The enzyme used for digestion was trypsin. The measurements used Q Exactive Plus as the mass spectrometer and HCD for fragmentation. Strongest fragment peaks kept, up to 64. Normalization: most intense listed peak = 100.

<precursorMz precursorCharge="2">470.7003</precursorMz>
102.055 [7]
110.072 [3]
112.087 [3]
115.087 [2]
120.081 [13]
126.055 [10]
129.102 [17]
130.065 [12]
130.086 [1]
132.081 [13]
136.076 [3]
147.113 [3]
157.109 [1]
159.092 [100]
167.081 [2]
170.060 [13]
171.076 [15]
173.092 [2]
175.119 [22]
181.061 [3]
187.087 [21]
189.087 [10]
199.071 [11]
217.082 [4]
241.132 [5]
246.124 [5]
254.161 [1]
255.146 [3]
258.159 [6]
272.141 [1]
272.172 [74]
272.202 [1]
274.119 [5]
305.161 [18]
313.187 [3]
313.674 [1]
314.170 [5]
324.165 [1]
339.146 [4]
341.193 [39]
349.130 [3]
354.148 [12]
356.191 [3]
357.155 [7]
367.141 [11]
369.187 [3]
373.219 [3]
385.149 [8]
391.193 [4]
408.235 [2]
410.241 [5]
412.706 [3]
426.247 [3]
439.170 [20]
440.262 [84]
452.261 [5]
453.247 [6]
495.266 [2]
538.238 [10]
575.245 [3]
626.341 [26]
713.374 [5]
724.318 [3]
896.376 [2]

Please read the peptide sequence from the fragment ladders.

The precursor has m/z 470.7003 and charge 2+, which gives a neutral mass of 939.386 Da.

We read the y series from the C-terminus, starting from water plus a proton (19.018):
y1 175.119: +156.101 = R
y2 272.172: +97.053 = P
y3 439.170: +166.998 = S(+79.97)
y4 538.238: +99.068 = V
y5 724.318: +186.080 = W
From: last y ion; to: whole peptide (MH+); difference: 216.08 = a gap that fits D + T, or E + S (order open)

Putting the steps together: <gap 216.08>WVS(+79.97)PR. This is not a full sequence.

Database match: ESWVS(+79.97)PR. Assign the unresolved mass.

The gap of 216.08 is ES, calculated 216.075.
The whole peptide comes to 939.385 Da, against 939.386 measured.

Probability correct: 99%
Annotated peaks:
ion	m/z
y1	175.119
y2	272.172
y3	439.170
y4	538.238
y5	724.318
b2	217.082
y1-18	157.109
y2-18	254.161
y2-17	255.146
y3-98	341.193
y4-98	440.262
y5-98	626.341
y5-98^2+	313.674
y5-17^2+	354.148
y6-98	713.374
b2-18	199.071
b3-18	385.149
a1	102.055
a2	189.087
internal SW-28	246.124
internal SW	274.119
immonium R-17	112.087
immonium W	159.092